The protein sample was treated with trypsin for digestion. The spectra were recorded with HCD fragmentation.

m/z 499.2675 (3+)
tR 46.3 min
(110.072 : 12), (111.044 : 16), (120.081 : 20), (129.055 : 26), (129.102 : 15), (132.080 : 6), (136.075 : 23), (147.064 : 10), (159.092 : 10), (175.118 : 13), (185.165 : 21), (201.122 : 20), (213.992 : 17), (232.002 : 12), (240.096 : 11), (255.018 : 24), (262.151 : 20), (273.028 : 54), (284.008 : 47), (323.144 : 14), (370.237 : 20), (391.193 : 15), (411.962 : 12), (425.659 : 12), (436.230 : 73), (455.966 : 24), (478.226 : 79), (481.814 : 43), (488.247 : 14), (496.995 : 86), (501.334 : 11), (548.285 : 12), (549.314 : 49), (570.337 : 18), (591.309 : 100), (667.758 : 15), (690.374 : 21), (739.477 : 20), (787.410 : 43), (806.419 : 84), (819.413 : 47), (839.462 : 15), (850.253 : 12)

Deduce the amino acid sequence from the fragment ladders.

The neutral mass of the precursor (m/z 499.2675, 3+) is 1494.781 Da.

y ladder, starting at 19.018 for water plus a proton, read from the C-terminus:
y1 175.118: +156.100 = R
y2 262.151: +87.033 = S
y3 391.193: +129.042 = possibly E
y4 478.226: +87.033 = S
y5 591.309: +113.083 = L/I
y6 690.374: +99.065 = V
y7 819.413: +129.039 = E
Beyond the last y ion, up to the whole peptide (MH+): 676.37 = residues left unassigned

b series (read from the N-terminus; start 1.007, a proton):
b(n) 323.144: +322.137 = residues left unassigned
b(n) 436.230: +113.086 = L/I
b(n) 549.314: +113.084 = L/I
b(n) 806.419: +257.105 = perhaps A + W, or E + Q (order unknown)

b 549.314 plus y 819.413 differs from the neutral mass plus two protons by 128.07 = Q

What the steps support is {322.137}LLQEVLS{129.042}SR; they leave the rest open. L is written for L/I.

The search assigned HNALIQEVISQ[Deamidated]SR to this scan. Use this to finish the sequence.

322.137: HNA, 322.139 by calculation
129.042: Q[Deamidated], 129.043 by calculation
Calculated mass 1494.779 Da; observed 1494.781 Da.

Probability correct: 99%
Identified fragments: 591.31 y5; 806.42 b7; 478.23 y4; 436.23 b4; 549.31 b5; 819.41 y7; 690.37 y6; 201.12 internal IS; 262.15 y2; 391.19 y3; 323.14 b3; 175.12 y1; 110.07 Imm-H